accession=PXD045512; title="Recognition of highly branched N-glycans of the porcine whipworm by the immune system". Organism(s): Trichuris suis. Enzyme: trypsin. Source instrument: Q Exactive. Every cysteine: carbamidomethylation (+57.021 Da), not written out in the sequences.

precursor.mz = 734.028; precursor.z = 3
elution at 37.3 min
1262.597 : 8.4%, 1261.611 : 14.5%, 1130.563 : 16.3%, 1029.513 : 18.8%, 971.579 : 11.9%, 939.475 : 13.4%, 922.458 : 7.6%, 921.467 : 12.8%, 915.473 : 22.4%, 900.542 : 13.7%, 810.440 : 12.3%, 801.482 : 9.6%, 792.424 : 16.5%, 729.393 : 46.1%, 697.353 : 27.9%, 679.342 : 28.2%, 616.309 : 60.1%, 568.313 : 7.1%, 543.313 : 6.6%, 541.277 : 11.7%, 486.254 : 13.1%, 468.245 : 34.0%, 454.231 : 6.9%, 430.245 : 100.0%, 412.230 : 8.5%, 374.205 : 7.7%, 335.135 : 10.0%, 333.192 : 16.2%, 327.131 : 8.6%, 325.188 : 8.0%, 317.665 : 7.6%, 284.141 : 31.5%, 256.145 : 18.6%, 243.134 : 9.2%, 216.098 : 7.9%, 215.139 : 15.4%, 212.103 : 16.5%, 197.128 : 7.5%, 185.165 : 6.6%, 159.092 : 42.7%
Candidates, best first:
#1 ELKDPNIQ[Deamidated]MTNWLGEPWK (99%)
Molecular formula: C100H150N24O30S; Calculated mass: 2199.0670 Da; Backbone bonds with an ion: 12 of 17; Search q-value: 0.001; Observed mass: 2199.062 Da; Order not fixed by the main ion series: E1-L2, K3-D4, P5-N6, G14-E15, W17-K18
Identified fragments: W immonium = 159.092 | PN internal = 212.103 | a2 = 215.139 | TN internal = 216.098 | b2 = 243.134 | PW-CO internal = 256.145 | PW internal = 284.141 | PNI internal = 325.188 | DPN internal = 327.131 | y2 = 333.192 | y3 = 430.245 | PNIQ[Deamidated] internal = 454.231 | b4-H2O = 468.245 | b4 = 486.254 | y4-H2O = 541.277 | y5 = 616.309 | b6-H2O = 679.342 | b6 = 697.353 | y6 = 729.393 | b7-H2O = 792.424 | b7 = 810.440 | y7 = 915.473 | b8-H2O = 921.467 | b8-NH3 = 922.458 | b8 = 939.475 | y8 = 1029.513 | y9 = 1130.563 | y10 = 1261.611